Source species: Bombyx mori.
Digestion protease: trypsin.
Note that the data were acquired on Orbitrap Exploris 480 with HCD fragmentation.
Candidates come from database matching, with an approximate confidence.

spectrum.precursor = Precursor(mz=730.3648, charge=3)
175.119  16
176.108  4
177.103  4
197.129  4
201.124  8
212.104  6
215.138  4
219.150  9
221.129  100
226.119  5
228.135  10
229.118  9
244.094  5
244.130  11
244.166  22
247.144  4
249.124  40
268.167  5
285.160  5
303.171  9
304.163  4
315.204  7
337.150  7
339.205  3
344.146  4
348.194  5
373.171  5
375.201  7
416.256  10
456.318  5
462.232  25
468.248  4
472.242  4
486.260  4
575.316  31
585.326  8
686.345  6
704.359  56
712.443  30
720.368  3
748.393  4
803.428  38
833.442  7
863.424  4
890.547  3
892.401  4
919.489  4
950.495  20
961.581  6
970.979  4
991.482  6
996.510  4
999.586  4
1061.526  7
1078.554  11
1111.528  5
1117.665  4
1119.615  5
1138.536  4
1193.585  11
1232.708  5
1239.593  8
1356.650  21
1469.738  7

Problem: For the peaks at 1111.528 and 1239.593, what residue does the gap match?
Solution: Observed difference: 128.065. Matching residue: glutamine (Q). Residue mass: 128.059.

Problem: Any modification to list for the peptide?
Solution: No reportable modification.

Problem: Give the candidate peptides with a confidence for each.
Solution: TFVEDKIYDQFVELSAER [firm, 99%]

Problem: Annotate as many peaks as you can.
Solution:
175.119	y1
201.124	internal-LS
219.150	internal-FV-CO
221.129	a2
229.118	internal-VE
244.094	internal-DQ
244.130	internal-DK
247.144	internal-FV
249.124	b2
304.163	y2
344.146	internal-VED
348.194	b3
373.171	internal-EDK
375.201	y3
462.232	y4
472.242	internal-VEDK
486.260	internal-EDKI
575.316	y5
686.345	y6-H2O
704.359	y6
720.368	b6
803.428	y7
833.442	b7
950.495	y8
970.979	y16^2+
996.510	b8
1061.526	y9-NH3
1078.554	y9
1111.528	b9
1193.585	y10
1239.593	b10
1356.650	y11
1469.738	y12

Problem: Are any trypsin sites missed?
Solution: It contains 1, located after K6.

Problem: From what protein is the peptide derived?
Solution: Mitochondrial aldehyde dehydrogenase (733015, Q1HPM7), residues 321 to 338.

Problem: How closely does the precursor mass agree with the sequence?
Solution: m/z calculated: 730.3635. Resulting error: +1.7 ppm.